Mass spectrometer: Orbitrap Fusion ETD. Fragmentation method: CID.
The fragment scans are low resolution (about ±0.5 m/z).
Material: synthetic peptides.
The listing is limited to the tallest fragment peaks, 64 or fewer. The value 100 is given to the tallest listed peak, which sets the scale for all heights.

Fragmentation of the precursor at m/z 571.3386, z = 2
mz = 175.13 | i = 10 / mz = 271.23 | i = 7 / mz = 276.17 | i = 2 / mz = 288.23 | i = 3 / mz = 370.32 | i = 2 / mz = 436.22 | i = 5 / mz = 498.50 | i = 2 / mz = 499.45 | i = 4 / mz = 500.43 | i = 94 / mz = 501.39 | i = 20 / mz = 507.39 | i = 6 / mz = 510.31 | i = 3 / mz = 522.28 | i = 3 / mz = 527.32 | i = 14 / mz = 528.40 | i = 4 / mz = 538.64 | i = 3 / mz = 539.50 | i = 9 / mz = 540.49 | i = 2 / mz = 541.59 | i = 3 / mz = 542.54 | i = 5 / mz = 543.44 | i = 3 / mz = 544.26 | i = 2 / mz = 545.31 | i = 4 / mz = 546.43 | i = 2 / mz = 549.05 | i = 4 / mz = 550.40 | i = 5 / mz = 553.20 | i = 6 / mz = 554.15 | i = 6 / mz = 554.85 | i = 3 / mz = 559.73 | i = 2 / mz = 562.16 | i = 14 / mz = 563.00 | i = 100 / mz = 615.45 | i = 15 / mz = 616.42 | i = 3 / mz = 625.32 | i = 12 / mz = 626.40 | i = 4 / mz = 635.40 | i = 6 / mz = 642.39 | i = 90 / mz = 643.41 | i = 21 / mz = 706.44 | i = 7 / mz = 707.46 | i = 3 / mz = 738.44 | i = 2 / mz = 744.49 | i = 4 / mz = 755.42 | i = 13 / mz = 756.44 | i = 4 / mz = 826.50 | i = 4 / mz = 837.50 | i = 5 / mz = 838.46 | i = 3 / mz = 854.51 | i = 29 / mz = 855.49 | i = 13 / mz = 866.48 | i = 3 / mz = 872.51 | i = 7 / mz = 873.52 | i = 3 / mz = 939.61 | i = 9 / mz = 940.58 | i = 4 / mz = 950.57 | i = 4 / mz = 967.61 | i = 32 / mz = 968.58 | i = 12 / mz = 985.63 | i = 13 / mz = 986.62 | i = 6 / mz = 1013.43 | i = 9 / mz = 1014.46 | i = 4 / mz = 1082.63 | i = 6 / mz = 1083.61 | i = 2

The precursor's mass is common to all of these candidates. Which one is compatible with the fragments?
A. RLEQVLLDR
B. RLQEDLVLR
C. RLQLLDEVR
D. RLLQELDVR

Option B. Matched ions (b and y): 8 for A, 12 for B, 6 for C and 4 for D.

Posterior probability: 0.99
Peak assignments:
y(4)+ 500.43
b(5)+ 642.39
b(8)+ 967.61
b(7)+ 854.51
b(5)+ isotope 643.41
y(4)+ isotope 501.39
y(5)+ 615.45
precursor-H2O++ 562.16
b(4)+ 527.32
b(6)+ 755.42
y(8)+ 985.63
b(5)-NH3+ 625.32
y(1)+ 175.13
a(8)+ 939.61
y(7)+ 872.51
y(2)-NH3+ 271.23
y(8)+ isotope 986.62
b(7)-NH3+ 837.50
b(6)+ isotope 756.44
b(4)+ isotope 528.40
a(7)+ 826.50
b(8)-NH3+ 950.57
y(6)+ 744.49
b(5)-NH3+ isotope 626.40
y(5)+ isotope 616.42
b(7)-NH3+ isotope 838.46
y(7)+ isotope 873.52
b(4)-NH3+ 510.31
y(2)+ 288.23
b(6)-NH3+ 738.44